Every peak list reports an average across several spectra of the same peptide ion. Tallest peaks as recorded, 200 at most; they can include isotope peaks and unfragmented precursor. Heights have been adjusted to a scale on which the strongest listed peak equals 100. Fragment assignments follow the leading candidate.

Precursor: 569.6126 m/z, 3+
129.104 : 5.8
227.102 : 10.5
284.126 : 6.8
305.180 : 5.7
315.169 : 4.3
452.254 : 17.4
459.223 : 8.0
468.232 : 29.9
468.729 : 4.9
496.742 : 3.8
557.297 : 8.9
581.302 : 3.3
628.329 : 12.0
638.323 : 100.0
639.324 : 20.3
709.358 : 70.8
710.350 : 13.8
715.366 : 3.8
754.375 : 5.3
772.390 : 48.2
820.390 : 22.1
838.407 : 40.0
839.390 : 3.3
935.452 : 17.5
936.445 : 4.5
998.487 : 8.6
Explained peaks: [(305.180, "y_3"), (452.254, "y_4"), (581.302, "y_5"), (638.323, "y_6"), (709.358, "y_7"), (838.407, "y_8"), (935.452, "y_9"), (468.232, "y_9(2+)"), (496.742, "y_10(2+)"), (315.169, "b_3"), (557.297, "b_5"), (628.329, "b_6"), (715.366, "b_7"), (772.390, "b_8"), (998.487, "b_10"), (129.104, "y_1-H2O"), (820.390, "y_8-H2O"), (459.223, "y_9-H2O(2+)"), (227.102, "internal PE"), (284.126, "internal GPE"), (468.729, "y_9(2+) 13C"), (639.324, "y_6 13C"), (710.350, "y_7 13C"), (936.445, "y_9 13C")]
Peptide call: AKDIEASGPEAGEFSAK
Assignment confidence: 99%
Alternative assignments: -
Modified residues: none
Elemental formula: C73H115N19O28

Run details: Sample from Zea mays. Fragmentation mode: CID.